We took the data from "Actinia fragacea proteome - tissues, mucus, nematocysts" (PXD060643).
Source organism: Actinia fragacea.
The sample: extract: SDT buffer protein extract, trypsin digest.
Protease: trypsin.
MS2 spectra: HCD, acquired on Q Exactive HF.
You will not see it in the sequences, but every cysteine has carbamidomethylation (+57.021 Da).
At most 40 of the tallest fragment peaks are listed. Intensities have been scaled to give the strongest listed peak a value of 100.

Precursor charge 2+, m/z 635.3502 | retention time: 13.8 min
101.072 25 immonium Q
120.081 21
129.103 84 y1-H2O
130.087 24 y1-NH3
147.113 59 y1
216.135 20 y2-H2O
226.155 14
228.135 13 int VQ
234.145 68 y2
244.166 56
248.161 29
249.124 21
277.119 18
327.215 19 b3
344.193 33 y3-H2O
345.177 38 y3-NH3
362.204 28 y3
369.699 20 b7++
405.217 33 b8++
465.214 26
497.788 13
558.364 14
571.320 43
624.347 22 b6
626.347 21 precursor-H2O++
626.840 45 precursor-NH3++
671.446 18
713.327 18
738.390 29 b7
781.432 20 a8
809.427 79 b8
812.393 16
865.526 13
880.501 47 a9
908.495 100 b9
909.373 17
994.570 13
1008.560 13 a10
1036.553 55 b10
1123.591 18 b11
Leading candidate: RGIPAENAVQSK (0.99)
Calculated monoisotopic mass: 1268.6837 Da
Bonds covered: 7 of 11
Order not shown by the fragments: R1-I3, P4-E6